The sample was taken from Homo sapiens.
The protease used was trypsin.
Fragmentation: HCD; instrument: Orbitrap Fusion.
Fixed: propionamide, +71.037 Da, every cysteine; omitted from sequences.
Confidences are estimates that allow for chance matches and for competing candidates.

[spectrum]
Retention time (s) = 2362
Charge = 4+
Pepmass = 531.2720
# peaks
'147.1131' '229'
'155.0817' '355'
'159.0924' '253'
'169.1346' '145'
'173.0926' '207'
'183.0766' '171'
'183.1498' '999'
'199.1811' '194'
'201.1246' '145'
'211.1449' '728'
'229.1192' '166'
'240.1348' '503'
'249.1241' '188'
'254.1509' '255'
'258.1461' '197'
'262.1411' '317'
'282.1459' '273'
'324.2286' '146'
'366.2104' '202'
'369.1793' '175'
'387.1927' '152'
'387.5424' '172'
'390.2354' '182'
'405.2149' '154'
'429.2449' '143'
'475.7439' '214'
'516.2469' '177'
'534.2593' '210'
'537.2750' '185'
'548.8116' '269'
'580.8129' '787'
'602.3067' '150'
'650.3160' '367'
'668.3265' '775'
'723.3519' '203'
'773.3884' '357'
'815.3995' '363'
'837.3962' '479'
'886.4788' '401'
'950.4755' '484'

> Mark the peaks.
y1 +K = 147.1131, y2 +D = 262.1411, y3 +K = 390.2354, y4 +M[+15.9949] = 537.2750, y5 +W = 723.3519, y6 +N = 837.3962, y7 +L = 950.4755, y7 2+ = 475.7439, y9 2+ +PL = 580.8129, y9 3+ = 387.5424, y7-CH4SO = 886.4788, y9-CH4SO 2+ = 548.8116, b2-H2O = 183.0766, b3-H2O = 282.1459, b6-H2O = 668.3265, b7-H2O = 815.3995, a2 = 173.0926, internal-PL-CO = 183.1498, internal-VE-CO = 201.1246, internal-PL = 211.1449, internal-VE = 229.1192, internal-EK-H2O = 240.1348, internal-EK = 258.1461, internal-PLL = 324.2286, internal-KEF = 405.2149, internal-EKEF = 534.2593, Imm-W = 159.0924

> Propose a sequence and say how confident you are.
EAVEKEFEPLLNWM[+15.9949]KDK
How sure: confident, 99%